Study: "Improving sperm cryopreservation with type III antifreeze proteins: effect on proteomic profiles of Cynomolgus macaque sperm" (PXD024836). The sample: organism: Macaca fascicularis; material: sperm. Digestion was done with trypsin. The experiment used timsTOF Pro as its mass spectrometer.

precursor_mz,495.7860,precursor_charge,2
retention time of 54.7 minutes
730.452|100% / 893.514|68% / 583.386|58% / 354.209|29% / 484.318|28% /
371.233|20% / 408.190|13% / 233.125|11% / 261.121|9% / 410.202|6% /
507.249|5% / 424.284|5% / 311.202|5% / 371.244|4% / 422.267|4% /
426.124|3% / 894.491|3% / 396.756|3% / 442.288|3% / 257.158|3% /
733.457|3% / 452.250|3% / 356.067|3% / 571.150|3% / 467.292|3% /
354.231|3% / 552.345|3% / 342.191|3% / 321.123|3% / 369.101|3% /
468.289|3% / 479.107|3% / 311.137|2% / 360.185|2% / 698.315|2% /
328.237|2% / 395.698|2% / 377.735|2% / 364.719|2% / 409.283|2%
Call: PYFVLPVR (prob. 0.99)
Modified residues: none | Chemical formula: C50H75N11O10 | Monoisotopic mass: 989.5698 Da | Bond coverage: 5 of 7 | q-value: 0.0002 | Observed mass: 989.557 Da | Specificity: one end was not made by the enzyme | Stretches of unproven order: P6-R8
Fragment ions: a2 = 233.13, y2-NH3 = 257.16, b2 = 261.12, int YF = 311.14, y3-NH3 = 354.21, y3 = 371.23, b3 = 408.19, int YFV = 410.20, y4-NH3 = 467.29, y4 = 484.32, b4 = 507.25, y5 = 583.39, y6 = 730.45, y7 = 893.51